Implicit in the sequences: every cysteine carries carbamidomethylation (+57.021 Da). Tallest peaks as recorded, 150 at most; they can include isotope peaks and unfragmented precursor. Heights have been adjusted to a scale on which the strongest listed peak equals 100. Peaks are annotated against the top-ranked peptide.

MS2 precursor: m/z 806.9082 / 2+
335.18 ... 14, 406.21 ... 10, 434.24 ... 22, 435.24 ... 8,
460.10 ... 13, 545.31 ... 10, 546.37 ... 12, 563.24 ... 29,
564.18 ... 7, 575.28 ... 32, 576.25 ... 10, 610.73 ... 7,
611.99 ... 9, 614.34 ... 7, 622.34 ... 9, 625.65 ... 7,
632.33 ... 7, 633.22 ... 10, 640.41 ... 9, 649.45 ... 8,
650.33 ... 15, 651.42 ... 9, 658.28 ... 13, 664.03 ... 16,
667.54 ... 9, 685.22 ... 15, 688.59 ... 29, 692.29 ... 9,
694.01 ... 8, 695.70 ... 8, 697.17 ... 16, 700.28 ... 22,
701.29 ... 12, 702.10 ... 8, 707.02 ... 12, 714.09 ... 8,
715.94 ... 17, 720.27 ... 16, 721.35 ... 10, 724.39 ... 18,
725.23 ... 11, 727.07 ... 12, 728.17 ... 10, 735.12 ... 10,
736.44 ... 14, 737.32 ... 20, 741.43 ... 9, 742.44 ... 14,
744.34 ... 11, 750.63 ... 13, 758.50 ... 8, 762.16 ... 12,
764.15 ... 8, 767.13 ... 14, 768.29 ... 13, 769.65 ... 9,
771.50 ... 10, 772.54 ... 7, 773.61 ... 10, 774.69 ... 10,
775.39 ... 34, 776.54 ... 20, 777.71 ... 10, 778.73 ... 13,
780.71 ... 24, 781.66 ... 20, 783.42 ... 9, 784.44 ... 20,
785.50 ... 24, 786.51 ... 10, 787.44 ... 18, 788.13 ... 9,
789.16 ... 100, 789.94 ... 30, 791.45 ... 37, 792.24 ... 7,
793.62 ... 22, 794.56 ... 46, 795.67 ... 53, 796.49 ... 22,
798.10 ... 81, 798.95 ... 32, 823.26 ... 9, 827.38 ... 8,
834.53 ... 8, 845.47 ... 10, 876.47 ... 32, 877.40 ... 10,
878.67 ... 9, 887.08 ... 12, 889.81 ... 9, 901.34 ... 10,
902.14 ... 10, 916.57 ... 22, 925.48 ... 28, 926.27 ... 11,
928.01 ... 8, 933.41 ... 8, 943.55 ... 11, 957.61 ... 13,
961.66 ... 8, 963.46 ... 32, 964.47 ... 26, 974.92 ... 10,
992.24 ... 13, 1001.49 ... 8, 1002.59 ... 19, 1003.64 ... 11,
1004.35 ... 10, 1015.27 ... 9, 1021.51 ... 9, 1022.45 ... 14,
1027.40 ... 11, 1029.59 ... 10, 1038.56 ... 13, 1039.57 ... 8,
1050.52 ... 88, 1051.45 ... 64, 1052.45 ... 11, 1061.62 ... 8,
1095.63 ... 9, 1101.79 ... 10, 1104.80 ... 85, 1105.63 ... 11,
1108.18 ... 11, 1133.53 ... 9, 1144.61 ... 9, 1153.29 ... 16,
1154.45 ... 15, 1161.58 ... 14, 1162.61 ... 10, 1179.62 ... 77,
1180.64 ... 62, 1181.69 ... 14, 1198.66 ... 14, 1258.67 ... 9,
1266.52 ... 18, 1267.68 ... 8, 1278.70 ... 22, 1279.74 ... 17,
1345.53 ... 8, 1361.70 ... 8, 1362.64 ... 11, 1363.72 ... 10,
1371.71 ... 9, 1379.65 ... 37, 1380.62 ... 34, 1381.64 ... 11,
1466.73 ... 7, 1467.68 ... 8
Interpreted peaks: [(575.28, "y5"), (775.39, "y7"), (876.47, "y8"), (963.46, "y9"), (1050.52, "y10"), (1179.62, "y11"), (1278.70, "y12"), (335.18, "b3"), (434.24, "b4"), (563.24, "b5"), (650.33, "b6"), (737.32, "b7"), (1038.56, "b10"), (1266.52, "b12"), (1379.65, "b13"), (1466.73, "b14"), (758.50, "y7-NH3"), (1161.58, "y11-H2O"), (545.31, "b5-H2O"), (632.33, "b6-H2O"), (633.22, "b6-NH3"), (720.27, "b7-NH3"), (1361.70, "b13-H2O"), (1362.64, "b13-NH3"), (406.21, "a4"), (798.10, "precursor-H2O++"), (435.24, "b4 iso1"), (564.18, "b5 iso1"), (576.25, "y5 iso1"), (776.54, "y7 iso1"), (877.40, "y8 iso1"), (1039.57, "b10 iso1"), (1051.45, "y10 iso1"), (1180.64, "y11 iso1"), (1267.68, "b12 iso1"), (1279.74, "y12 iso1"), (1363.72, "b13-NH3 iso1"), (1380.62, "b13 iso1"), (1467.68, "b14 iso1")]
Suggested sequence: GYNVESSTSLDLLSK
Reliability: 0.99
Mods: none
Elemental formula: C69H113N17O27
Calculated mass: 1611.7992 Da
Backbone bonds with an ion: 10 of 14
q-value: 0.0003
From protein: Sulfurtransferase (KP509_14G038900, A0A8T2T8R1)
Position in protein: 226-240
Neutral mass: 1611.802 Da

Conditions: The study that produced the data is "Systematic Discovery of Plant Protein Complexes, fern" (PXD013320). Species: Ceratopteris richardii. Experimental condition: run type: fraction series; material: frond extract; extract: native extract, size exclusion chromatography. The digesting enzyme was trypsin. MS instrument: Orbitrap Fusion. Fragments were measured at unit resolution, so match them within 0.5 m/z.